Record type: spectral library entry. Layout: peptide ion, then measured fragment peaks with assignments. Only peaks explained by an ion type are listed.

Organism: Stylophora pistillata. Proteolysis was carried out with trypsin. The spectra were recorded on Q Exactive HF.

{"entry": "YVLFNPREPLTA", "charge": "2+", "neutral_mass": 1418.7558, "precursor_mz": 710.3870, "m_z": [120.081, 136.076, 173.092, 183.150, 185.165, 191.103, 211.144, 213.160, 233.165, 235.145, 261.161, 262.119, 263.139, 375.202, 376.224, 783.437, 880.453, 897.481, 991.533, 1019.530, 1044.549, 1157.634, 1201.672, 1202.675, 1229.669], "height": [254, 480, 41, 46, 436, 259, 53, 209, 176, 999, 102, 47, 858, 60, 193, 641, 41, 475, 50, 50, 541, 618, 56, 58, 87], "label": ["imm. F", "imm. Y", "y2-18", "int. PL-28", "int. VL-28", "y2", "int. PL", "int. VL", "int. LF-28", "a2", "int. LF", "int. FN", "b2", "int. LFN", "b3", "y7", "y8-17", "y8", "a8", "b8", "y9", "y10", "a10", "a10 13C", "b10"]}
ID confidence: 99%

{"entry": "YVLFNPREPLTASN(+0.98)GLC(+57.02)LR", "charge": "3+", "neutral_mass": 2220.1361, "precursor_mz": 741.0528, "m_z": [120.081, 136.076, 175.119, 235.144, 263.139, 376.222, 410.702, 618.338, 733.368, 792.912, 820.395, 849.931, 891.432, 923.465, 980.009, 992.483, 1202.610], "height": [176, 342, 68, 679, 326, 94, 53, 291, 191, 250, 219, 160, 93, 437, 999, 110, 52], "label": ["imm. F", "imm. Y", "y1", "a2", "b2", "b3", "y7(2+)", "y5", "y6", "y14(2+)", "y7", "y15(2+)", "y8", "y16(2+)", "y17(2+)", "y9", "y11"]}
ID confidence: 99%

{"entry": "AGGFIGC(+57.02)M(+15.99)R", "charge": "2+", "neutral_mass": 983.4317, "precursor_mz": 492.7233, "m_z": [101.071, 120.081, 129.065, 175.118, 177.102, 186.087, 205.097, 233.164, 258.154, 261.159, 262.118, 305.159, 322.153, 326.648, 333.154, 375.201, 418.186, 475.206, 482.183, 522.177, 539.204, 588.290, 652.287, 735.356, 792.379, 799.352, 849.400, 856.376, 913.399], "height": [36, 621, 122, 77, 223, 225, 67, 106, 19, 22, 134, 555, 24, 119, 215, 21, 44, 788, 68, 18, 999, 491, 440, 58, 74, 46, 57, 43, 44], "label": ["a2", "imm. F", "b2", "y1", "int. GF-28", "b3", "int. GF", "int. FI-28", "y2-64", "int. FI", "int. GGF", "a4", "y2", "y5(2+)", "b4", "int. GGFI", "y3-64", "y4-64", "y3", "y4-17", "y4", "y5-64", "y5", "y6-64", "y7-64", "y6", "y8-64", "y7", "y8"]}
ID confidence: 99%